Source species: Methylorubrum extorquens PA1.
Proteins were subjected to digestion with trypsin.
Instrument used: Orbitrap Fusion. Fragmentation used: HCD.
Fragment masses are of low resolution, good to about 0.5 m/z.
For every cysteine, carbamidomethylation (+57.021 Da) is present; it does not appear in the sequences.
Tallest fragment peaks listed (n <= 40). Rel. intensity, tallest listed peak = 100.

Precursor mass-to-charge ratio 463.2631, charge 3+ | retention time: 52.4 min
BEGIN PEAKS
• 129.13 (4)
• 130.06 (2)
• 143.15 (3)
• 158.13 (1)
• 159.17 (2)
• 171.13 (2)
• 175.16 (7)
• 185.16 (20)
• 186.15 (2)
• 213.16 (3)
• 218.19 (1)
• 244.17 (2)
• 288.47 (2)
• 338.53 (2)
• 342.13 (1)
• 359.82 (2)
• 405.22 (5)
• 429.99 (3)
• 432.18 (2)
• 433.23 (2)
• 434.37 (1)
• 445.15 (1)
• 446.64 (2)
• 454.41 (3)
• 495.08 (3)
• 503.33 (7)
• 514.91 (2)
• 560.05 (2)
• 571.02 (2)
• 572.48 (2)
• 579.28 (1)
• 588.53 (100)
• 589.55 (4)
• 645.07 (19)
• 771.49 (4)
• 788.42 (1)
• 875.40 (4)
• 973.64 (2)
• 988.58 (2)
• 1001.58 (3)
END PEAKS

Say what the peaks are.
y1	175.16
a2	185.16
b2	213.16
y3	405.22
y9++	560.05
y10++	588.53
y11++	645.07
y7-NH3	875.40

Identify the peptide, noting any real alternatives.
{"VIGILSERDVMR": "99%"}

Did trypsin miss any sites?
The number of missed sites is 1: after R8.

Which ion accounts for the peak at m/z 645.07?
Ion: y11++. m/z: 645.07. Corresponds to the last 11 residues (IGILSERDVMR), charge 2+.